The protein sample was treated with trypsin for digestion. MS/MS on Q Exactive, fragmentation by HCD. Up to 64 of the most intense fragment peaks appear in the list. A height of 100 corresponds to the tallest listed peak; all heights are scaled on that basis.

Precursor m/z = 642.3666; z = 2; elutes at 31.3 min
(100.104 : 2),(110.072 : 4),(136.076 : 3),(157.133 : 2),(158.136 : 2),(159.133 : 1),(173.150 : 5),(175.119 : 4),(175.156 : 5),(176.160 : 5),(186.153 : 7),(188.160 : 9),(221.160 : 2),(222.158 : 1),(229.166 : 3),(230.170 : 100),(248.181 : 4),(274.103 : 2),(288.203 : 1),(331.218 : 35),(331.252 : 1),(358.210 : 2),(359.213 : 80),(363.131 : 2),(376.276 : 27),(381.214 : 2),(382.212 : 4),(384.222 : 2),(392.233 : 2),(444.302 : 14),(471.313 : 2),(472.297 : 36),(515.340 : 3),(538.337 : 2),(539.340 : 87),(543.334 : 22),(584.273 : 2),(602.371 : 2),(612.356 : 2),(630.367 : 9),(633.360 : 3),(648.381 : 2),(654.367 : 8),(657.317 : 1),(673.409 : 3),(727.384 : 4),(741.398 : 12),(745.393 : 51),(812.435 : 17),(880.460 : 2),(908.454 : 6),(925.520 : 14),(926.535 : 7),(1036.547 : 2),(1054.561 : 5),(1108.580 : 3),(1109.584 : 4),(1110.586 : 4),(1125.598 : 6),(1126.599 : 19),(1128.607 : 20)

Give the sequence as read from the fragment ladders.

At charge 2+, a precursor m/z of 642.3666 gives a neutral mass of 1282.719 Da.

y ions read from the C-terminal end; the starting point is water plus a proton (19.018):
y1 376.276: +357.258 = K(+229.16)
y2 539.340: +163.064 = Y
y3 654.367: +115.027 = D
y4 741.398: +87.031 = S
y5 812.435: +71.037 = A
y6 925.520: +113.085 = L/I
How far from the last y ion to MH+? 358.21 = E with the terminal +229.16

For the b series, read from the N-terminus and start from a proton (1.007):
b1 359.213: +358.206 = E with the terminal +229.16
b2 472.297: +113.084 = L/I
b3 543.334: +71.037 = A
b4 630.367: +87.033 = S
b5 745.393: +115.026 = D
b6 908.454: +163.061 = Y
Gap from the last b ion to MH+ - H2O: 357.26 = K(+229.16)

We match the spectrum to [TMT6plex]-EIASDYK[TMT6plex], calculated mass 1282.717 Da. These steps cannot tell L from I.

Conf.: 99%
Annotated peaks:
| m/z | ion |
|---|---|
| 136.08 | Imm-Y |
| 230.17 | tag ion |
| 274.10 | int. ASD |
| 331.22 | a_1 |
| 359.21 | b_1 |
| 376.28 | y_1 |
| 444.30 | a_2 |
| 472.30 | b_2 |
| 515.34 | a_3 |
| 539.34 | y_2 |
| 543.33 | b_3 |
| 602.37 | a_4 |
| 612.36 | b_4-H2O |
| 630.37 | b_4 |
| 633.36 | precursor-H2O²⁺ |
| 654.37 | y_3 |
| 727.38 | b_5-H2O |
| 741.40 | y_4 |
| 745.39 | b_5 |
| 812.44 | y_5 |
| 880.46 | a_6 |
| 908.45 | b_6 |
| 925.52 | y_6 |